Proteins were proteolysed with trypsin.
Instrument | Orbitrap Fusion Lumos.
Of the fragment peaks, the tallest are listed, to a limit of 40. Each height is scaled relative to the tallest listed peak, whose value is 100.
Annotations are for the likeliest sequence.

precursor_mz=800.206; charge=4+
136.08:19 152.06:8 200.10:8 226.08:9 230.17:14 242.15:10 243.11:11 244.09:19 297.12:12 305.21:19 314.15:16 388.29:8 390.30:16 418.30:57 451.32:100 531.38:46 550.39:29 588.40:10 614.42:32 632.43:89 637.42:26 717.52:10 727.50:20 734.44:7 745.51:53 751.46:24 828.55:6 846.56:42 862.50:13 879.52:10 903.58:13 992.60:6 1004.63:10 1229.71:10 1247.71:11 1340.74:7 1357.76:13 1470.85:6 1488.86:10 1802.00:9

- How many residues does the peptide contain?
  Residues: 23.

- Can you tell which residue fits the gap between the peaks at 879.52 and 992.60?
  The gap amounts to 113.08; the matching residue is leucine or isoleucine (L/I) at residue mass 113.08.

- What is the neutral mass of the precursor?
  The expression (m/z − 1.00728) × 4 evaluates to 3196.795 Da.

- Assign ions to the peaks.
  136.08 [immonium Y] | 200.10 [internal AQ] | 242.15 [internal QI] | 243.11 [internal QN] | 244.09 [internal QD] | 305.21 [whole tag] | 314.15 [internal QNA] | 390.30 [a(1)] | 418.30 [b(1)] | 451.32 [y(1)] | 531.38 [b(2)] | 550.39 [y(2)] | 614.42 [b(3)-H2O] | 632.43 [b(3)] | 637.42 [y(3)] | 717.52 [a(4)] | 727.50 [b(4)-H2O] | 745.51 [b(4)] | 751.46 [y(4)] | 828.55 [b(5)-H2O] | 846.56 [b(5)] | 862.50 [y(5)-NH3] | 879.52 [y(5)] | 903.58 [b(6)] | 992.60 [y(6)] | 1004.63 [b(7)] | 1229.71 [b(9)-H2O] | 1247.71 [b(9)] | 1357.76 [b(10)-H2O] | 1470.85 [b(11)-H2O] | 1488.86 [b(11)] | 1802.00 [b(14)]

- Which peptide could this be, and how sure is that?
  [+304.2071]-IITITGTQDQIQNAQYLLQNSVK[+304.2071]
Confidence: 99%

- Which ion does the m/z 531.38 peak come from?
  Assignment for m/z 531.38: b(2), i.e. the first 2 residues (II), charge 1+.

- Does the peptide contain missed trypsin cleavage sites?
  None were missed.

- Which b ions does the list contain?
  b1, b2, b3, b4, b5, b6, b7, b9, b11 and b14.

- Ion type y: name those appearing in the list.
  y1, y2, y3, y4, y5 and y6.